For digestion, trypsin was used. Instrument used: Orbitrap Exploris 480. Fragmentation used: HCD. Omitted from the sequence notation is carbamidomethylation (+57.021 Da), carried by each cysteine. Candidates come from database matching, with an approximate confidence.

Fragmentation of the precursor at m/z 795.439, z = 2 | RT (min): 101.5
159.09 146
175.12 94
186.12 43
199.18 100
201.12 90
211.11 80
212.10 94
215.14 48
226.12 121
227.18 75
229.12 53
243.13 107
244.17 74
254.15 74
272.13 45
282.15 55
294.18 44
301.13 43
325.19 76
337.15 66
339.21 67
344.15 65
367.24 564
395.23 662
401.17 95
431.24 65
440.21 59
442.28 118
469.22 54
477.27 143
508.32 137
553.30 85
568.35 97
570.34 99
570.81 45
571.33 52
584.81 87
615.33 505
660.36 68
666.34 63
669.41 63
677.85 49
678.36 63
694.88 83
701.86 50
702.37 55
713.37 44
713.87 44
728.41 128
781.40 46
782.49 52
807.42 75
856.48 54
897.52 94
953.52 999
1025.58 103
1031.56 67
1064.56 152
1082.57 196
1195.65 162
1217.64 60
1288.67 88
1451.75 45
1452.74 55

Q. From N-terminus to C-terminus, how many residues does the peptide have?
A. 14 amino acid residues.

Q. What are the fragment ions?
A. 199.18 int II-CO, 215.14 int LE-CO, 226.12 int PQ, 227.18 int II, 243.13 int LE, 254.15 a3, 282.15 b3, 294.18 y2, 339.21 int PQL, 367.24 a4, 395.23 b4, 431.24 y3, 469.22 int PSHF, 477.27 y8++, 508.32 b5, 615.33 y5, 713.87 b13-NH3++, 728.41 y6, 953.52 y8, 1064.56 y9-H2O, 1082.57 y9, 1195.65 y10

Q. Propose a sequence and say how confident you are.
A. (pyro)-QGIILEPQLPSHFK, near certain, 99%

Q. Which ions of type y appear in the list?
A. y2, y3, y5, y6, y8, y9 and y10.

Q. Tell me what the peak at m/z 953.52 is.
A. m/z: 953.52 | Ion: y8 | Description: the last 8 residues (PQLPSHFK), charge 1+